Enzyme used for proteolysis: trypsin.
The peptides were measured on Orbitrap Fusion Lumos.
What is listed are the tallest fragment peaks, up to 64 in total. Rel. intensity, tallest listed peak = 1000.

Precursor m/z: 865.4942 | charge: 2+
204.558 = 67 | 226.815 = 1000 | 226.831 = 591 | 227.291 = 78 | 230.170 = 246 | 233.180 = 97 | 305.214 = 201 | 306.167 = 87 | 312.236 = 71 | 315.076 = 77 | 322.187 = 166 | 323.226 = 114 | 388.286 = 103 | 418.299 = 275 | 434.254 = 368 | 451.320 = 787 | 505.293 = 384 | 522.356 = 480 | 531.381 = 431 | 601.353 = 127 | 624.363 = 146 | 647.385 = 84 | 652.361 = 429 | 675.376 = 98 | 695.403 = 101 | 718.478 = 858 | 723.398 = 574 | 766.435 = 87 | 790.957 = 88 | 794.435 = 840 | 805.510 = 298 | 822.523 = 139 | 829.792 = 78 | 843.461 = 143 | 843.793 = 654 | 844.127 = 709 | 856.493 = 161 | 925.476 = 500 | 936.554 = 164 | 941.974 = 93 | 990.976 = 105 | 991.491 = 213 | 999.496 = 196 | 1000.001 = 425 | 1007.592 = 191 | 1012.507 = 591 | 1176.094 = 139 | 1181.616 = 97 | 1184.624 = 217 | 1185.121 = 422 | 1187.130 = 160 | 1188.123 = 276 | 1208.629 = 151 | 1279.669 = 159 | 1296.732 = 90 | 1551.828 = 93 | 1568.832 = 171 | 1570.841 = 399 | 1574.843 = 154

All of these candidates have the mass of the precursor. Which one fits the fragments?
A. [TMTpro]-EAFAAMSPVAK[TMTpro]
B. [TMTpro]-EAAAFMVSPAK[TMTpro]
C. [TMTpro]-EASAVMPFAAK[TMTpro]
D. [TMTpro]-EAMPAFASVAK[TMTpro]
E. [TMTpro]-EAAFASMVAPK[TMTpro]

Option A. In terms of matched b and y ions, the counts are 16 for A, 11 for B, 7 for C, 7 for D and 11 for E.

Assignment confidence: high, 99%
Fragment assignments: y4 (718.478) | b5 (794.435) | y1 (451.320) | b7 (1012.507) | b4 (723.398) | b6 (925.476) | y2 (522.356) | b3 (652.361) | b2 (505.293) | b1 (434.254) | y5 (805.510) | intact tag (305.214) | y7 (1007.592) | y6 (936.554) | parent-H2O++ (856.493) | b10 (1279.669) | b9 (1208.629) | a3 (624.363) | a4 (695.403) | y10 (1296.732)